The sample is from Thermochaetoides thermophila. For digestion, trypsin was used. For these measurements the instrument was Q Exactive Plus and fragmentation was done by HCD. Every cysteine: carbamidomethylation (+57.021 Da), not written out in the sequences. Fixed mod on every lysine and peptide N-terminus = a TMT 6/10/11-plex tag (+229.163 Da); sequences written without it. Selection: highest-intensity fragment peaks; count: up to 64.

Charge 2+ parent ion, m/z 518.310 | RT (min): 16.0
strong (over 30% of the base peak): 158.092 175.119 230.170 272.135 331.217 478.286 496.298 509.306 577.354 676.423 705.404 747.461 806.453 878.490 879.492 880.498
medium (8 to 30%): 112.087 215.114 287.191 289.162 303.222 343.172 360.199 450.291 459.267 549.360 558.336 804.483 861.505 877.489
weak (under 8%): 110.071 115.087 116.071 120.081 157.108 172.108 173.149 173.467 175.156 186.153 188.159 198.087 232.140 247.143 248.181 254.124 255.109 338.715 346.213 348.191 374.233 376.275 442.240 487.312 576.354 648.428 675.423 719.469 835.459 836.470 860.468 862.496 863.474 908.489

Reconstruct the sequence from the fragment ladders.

The neutral mass calculated from the precursor m/z 518.310 and charge 2+ is 1034.605 Da.

y series read C-terminus first; origin at water plus a proton (19.018):
y1 175.119: +156.101 = R
y2 232.140: +57.021 = G
y3 289.162: +57.022 = G
y4 360.199: +71.037 = A
y5 459.267: +99.068 = V
y6 558.336: +99.069 = V
y7 705.404: +147.068 = F
From the end of the y ladder to the whole peptide (MH+): 330.21 = T with the terminal +229.16

Take a proton (1.007) as the start and read the b series from the N-terminus:
b1 331.217: +330.210 = T with the terminal +229.16
b2 478.286: +147.069 = F
b3 577.354: +99.068 = V
b4 676.423: +99.069 = V
b5 747.461: +71.038 = A
b6 804.483: +57.022 = G
b7 861.505: +57.022 = G
Difference between MH+ less water and the last b ion: 156.10 = R

Matched peptide: TFVVAGGR. Calculated mass: 1034.608 Da.

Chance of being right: 99%
Identified fragments: 175.119 y1, 232.140 y2, 289.162 y3, 360.199 y4, 459.267 y5, 558.336 y6, 705.404 y7, 331.217 b1, 478.286 b2, 577.354 b3, 676.423 b4, 747.461 b5, 804.483 b6, 861.505 b7, 157.108 y1-18, 158.092 y1-17, 215.114 y2-17, 272.135 y3-17, 343.172 y4-17, 442.240 y5-17, 303.222 a1, 450.291 a2, 549.360 a3, 648.428 a4, 719.469 a5, 509.306 precursor-18(2+), 247.143 internal-FV, 346.213 internal-FVV, 112.087 immonium R-17, 120.081 immonium F, 230.170 intact tag